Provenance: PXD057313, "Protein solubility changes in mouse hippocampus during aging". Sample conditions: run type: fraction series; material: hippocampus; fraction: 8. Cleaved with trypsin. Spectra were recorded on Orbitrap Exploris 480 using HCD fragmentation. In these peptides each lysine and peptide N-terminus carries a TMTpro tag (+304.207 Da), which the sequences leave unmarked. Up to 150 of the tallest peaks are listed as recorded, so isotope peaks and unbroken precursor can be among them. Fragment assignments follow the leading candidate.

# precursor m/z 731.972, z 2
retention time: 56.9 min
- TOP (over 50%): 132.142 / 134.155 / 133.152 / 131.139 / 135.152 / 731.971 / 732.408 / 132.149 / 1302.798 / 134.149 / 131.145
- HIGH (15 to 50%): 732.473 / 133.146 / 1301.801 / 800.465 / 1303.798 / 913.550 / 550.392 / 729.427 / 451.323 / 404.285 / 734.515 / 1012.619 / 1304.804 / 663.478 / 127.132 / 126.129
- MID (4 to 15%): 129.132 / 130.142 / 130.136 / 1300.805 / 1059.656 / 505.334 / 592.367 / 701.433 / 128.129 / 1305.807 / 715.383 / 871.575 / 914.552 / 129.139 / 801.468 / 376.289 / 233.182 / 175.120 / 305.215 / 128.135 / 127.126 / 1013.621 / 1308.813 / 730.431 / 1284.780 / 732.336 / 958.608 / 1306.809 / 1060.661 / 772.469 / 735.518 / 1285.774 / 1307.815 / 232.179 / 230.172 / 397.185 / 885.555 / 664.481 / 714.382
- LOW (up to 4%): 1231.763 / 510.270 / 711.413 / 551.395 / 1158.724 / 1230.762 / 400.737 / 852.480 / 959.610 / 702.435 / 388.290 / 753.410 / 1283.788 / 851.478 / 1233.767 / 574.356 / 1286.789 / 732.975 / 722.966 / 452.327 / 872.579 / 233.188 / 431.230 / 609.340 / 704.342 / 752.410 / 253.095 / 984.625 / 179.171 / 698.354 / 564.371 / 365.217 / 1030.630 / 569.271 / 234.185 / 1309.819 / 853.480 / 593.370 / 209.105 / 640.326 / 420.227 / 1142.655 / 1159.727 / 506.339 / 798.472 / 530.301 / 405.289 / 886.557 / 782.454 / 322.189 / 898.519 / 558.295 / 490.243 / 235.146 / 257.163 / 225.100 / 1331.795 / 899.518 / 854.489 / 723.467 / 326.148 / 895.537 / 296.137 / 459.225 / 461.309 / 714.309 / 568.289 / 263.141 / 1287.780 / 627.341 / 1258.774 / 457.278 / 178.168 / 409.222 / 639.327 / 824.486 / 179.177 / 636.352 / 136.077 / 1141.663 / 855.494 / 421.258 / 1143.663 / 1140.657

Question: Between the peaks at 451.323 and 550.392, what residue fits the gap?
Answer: Observed difference: 99.069. Matching residue: valine (V). Residue mass: 99.068.

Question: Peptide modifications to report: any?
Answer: The answer is no.

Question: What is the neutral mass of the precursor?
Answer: 1461.929 Da, from (m/z − 1.00728) × 2.

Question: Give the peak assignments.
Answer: 132.142 is reporter, 134.155 is reporter, 133.152 is reporter, 131.139 is reporter, 135.152 is reporter, 731.971 is precursor²⁺, 132.149 is reporter, 134.149 is reporter, 131.145 is reporter, 732.473 is precursor²⁺ iso1, 133.146 is reporter, 800.465 is b5, 913.550 is b6, 550.392 is y2, 729.427 is b4, 451.323 is y1, 404.285 is b1, 734.515 is y4, 1012.619 is b7, 663.478 is y3, 127.132 is reporter, 126.129 is reporter, 129.132 is reporter, 130.142 is reporter, 130.136 is reporter, 1059.656 is y7, 505.334 is b2, 592.367 is b3, 701.433 is a4, 128.129 is reporter, 871.575 is y5, 914.552 is b6 iso1, 129.139 is reporter, 801.468 is b5 iso1, 376.289 is a1, 305.215 is tag ion, 128.135 is reporter, 127.126 is reporter, 1013.621 is b7 iso1, 730.431 is b4 iso1, 958.608 is y6, 1060.661 is y7 iso1, 772.469 is a5, 735.518 is y4 iso1, 397.185 is internal TSHA, 885.555 is a6, 664.481 is y3 iso1, 711.413 is b4-H2O, 551.395 is y2 iso1, 400.737 is b5²⁺, 959.610 is y6 iso1, 702.435 is a4 iso1, 574.356 is b3-H2O, 732.975 is precursor²⁺ iso2, 722.966 is precursor-H2O²⁺, 452.327 is y1 iso1, 872.579 is y5 iso1, 984.625 is a7, 564.371 is a3, 365.217 is b4²⁺, 593.370 is b3 iso1, 209.105 is internal HA, 506.339 is b2 iso1, 405.289 is b1 iso1, 886.557 is a6 iso1, 782.454 is b5-H2O, 322.189 is internal HAI, 225.100 is internal SH, 723.467 is precursor-H2O²⁺ iso1, 326.148 is internal TSH, 895.537 is b6-H2O, 296.137 is internal SHA, 457.278 is b6²⁺, 409.222 is internal SHAI, 421.258 is internal HAIV

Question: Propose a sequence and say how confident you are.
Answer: VTSHAIVK
Reliability: near certain, 99%

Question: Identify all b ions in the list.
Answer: b1, b2, b3, b4, b5, b6 and b7.

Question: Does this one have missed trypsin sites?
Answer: None present.

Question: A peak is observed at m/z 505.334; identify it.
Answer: The ion observed at m/z 505.334 is b2. It represents the first 2 residues (VT), charge 1+.